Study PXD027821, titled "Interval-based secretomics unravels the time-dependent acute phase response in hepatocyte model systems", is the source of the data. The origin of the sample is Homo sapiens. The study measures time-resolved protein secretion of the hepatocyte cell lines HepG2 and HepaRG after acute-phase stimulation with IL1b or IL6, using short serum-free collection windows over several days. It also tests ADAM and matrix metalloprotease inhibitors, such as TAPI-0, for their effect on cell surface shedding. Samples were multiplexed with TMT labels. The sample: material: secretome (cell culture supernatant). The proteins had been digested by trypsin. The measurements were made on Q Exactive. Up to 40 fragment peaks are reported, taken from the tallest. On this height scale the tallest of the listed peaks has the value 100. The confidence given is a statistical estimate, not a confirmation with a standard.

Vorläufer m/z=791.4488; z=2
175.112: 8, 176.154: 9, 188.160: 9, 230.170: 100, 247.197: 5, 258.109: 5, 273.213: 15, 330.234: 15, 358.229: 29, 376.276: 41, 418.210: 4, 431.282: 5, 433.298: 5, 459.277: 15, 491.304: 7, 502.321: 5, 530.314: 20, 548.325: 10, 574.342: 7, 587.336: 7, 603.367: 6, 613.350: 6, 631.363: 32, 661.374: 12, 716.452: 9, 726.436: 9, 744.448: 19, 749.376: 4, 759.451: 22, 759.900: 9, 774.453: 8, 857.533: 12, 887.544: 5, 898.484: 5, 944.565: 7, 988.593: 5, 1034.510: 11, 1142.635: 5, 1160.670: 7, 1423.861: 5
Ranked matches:
#1 [TMT6plex]-QTATILSM[Oxidation]DK[TMT6plex] (high, 99%)
PTMs: a TMT 6/10/11-plex tag on the N-terminus, oxidation on M8 and a TMT 6/10/11-plex tag on K10
Chemical formula: C62[13C]8H122N14[15N]2O22S
Precursor mass error: -1.2 ppm
Share of listed intensity explained: 77%
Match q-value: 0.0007
Source protein: GTP-binding protein 1 (GTPBP1, O00178)
Protein positions: 520-529
Species: Homo sapiens
Observed mass: 1580.883 Da
Marked peaks:
| m/z | ion |
|---|---|
| 230.170 | whole tag |
| 376.276 | y_1 |
| 631.363 | b_4 |
| 358.229 | b_1 |
| 759.451 | prec-CH4SO++ |
| 530.314 | b_3 |
| 744.448 | b_5 |
| 459.277 | b_2 |
| 330.234 | a_1 |
| 661.374 | y_4-CH4SO |
| 857.533 | b_6 |
| 726.436 | b_5-H2O |
| 716.452 | a_5 |
| 574.342 | y_3-CH4SO |
| 491.304 | y_2 |
| 1160.670 | y_9-CH4SO |
| 944.565 | b_7 |
| 603.367 | a_4 |
| 613.350 | b_4-H2O |
| 988.593 | y_7-CH4SO |
| 502.321 | a_3 |
| 887.544 | y_6-CH4SO |
| 1142.635 | b_9-CH4SO |
| 431.282 | a_2 |